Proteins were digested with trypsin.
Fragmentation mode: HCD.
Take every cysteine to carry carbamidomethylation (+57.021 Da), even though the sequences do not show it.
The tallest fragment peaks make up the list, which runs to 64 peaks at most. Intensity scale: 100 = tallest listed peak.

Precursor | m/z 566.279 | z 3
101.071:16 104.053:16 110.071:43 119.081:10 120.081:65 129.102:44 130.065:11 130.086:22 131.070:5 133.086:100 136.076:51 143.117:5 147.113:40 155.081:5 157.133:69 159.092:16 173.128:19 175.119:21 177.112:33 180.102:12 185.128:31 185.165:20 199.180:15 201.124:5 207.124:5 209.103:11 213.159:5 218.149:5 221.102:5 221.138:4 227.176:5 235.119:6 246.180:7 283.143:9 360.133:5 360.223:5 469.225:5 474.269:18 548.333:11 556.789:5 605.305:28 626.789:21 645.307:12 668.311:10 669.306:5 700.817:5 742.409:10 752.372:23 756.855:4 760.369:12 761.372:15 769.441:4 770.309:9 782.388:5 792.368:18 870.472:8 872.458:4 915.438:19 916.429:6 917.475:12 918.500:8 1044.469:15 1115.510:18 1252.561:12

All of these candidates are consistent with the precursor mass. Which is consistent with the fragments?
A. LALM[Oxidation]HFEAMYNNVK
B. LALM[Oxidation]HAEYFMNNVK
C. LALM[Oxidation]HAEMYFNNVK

Answer: B

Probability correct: 0.99
Peaks accounted for: 104.053 -> imm. M, 110.071 -> imm. H, 120.081 -> imm. F, 129.102 -> y1-H2O, 130.086 -> y1-NH3, 136.076 -> imm. Y, 147.113 -> y1, 157.133 -> a2, 185.128 -> b2, 209.103 -> int. HA, 246.180 -> y2, 360.133 -> int. MNN, 360.223 -> y3, 469.225 -> int. ALM[Oxidation]H, 474.269 -> y4, 605.305 -> y5, 626.789 -> y10(2+), 669.306 -> b11(2+), 752.372 -> y6, 756.855 -> y12(2+), 760.369 -> y13-CH4SO(2+), 782.388 -> b7, 792.368 -> y13(2+), 915.438 -> y7, 1044.469 -> y8, 1115.510 -> y9, 1252.561 -> y10